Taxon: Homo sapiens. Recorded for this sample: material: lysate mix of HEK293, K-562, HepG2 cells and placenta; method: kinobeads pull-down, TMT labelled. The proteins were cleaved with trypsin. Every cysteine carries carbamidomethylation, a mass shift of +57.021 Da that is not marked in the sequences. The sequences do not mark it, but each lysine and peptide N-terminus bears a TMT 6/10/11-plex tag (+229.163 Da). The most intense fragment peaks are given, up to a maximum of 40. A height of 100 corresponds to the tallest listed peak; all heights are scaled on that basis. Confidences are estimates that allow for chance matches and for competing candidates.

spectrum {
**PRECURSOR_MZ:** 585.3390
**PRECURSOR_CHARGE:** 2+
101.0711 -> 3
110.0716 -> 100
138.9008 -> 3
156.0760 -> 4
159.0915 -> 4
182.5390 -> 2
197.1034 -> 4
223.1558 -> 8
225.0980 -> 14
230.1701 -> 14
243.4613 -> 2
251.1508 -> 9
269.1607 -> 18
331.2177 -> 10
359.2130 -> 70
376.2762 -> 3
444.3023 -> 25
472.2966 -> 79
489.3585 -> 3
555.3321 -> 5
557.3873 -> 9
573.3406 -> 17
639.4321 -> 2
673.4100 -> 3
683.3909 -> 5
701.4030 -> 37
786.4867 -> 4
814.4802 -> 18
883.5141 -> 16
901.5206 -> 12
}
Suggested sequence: EITQLSHL
How sure: secure
Mods: only the fixed ones
Elemental formula: C49[13C]4H89N12[15N]O16
Calculated monoisotopic mass: 1168.6655 Da
Error: -1.7 ppm
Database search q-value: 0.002
From protein: Non-receptor tyrosine-protein kinase TYK2 (TYK2, P29597)
Protein positions: 588-595
Observed mass: 1168.663 Da
Cleavage: one end was not made by the enzyme
Order not shown by the fragments: H7-L8
Peak identities: 269.1607 y2 +HL | 359.2130 b1 +E | 472.2966 b2 +I | 573.3406 b3 +T | 701.4030 b4 +Q | 814.4802 b5 +L | 901.5206 b6 +S | 251.1508 y2-H2O | 555.3321 b3-H2O | 683.3909 b4-H2O | 883.5141 b6-H2O | 331.2177 a1 | 444.3023 a2 | 673.4100 a4 | 786.4867 a5 | 197.1034 int(SH-CO) | 225.0980 int(SH) | 101.0711 imm. Q | 110.0716 imm. H | 230.1701 cleaved tag